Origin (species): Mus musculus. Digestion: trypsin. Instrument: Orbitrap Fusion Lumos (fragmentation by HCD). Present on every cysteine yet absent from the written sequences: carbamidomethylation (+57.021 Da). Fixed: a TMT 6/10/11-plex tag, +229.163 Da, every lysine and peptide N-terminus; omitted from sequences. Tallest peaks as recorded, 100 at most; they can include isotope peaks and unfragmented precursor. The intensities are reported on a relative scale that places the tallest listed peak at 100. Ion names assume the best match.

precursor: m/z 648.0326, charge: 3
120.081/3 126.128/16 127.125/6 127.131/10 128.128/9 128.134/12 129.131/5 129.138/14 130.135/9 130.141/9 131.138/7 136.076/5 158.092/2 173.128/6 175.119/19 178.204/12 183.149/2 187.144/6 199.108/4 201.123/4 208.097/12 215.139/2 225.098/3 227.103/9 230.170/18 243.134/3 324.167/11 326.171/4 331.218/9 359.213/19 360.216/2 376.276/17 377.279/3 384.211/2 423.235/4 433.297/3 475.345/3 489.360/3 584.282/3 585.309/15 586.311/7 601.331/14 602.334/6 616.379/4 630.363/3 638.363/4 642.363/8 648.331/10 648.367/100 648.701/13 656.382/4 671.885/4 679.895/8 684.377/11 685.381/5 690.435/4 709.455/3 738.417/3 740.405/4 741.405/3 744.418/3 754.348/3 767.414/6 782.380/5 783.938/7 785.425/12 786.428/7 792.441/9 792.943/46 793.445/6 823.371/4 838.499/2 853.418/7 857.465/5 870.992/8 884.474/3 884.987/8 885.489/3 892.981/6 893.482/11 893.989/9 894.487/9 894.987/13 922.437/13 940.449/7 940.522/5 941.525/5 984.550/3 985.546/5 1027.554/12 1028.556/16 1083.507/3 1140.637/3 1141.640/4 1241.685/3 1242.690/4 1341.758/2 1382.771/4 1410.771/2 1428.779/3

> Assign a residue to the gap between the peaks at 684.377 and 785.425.
The gap amounts to 101.048; the matching residue is threonine (T) at residue mass 101.048.

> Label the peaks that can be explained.
  175.119 y1
  601.331 y5
  792.441 y14++
  359.213 b1
  585.309 b3
  684.377 b4
  785.425 b5
  985.546 b7
  1341.758 b10
  158.092 y1-NH3
  740.405 y6-NH3
  940.522 y8-NH3
  1027.554 y9-NH3
  1140.637 y10-NH3
  1241.685 y11-NH3
  767.414 b5-H2O
  331.218 a1
  656.382 a4
  326.171 PEV internal
  230.170 intact tag
  126.128 tag reporter
  127.125 tag reporter
  127.131 tag reporter
  128.128 tag reporter
  128.134 tag reporter
  129.131 tag reporter
  129.138 tag reporter
  130.135 tag reporter
  130.141 tag reporter
  131.138 tag reporter
  360.216 b1 iso1
  586.311 b3 iso1
  602.334 y5 iso1
  685.381 b4 iso1
  741.405 y6-NH3 iso1
  786.428 b5 iso1
  941.525 y8-NH3 iso1
  1028.556 y9-NH3 iso1
  1242.690 y11-NH3 iso1

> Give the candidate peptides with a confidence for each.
{"EPEVTISSIRPISER": 0.99}

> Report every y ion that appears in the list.
y1, y5 and y14.

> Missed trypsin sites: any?
Zero.

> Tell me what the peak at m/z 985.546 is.
That's b7 at m/z 985.546, in other words the first 7 residues (EPEVTIS), charge 1+.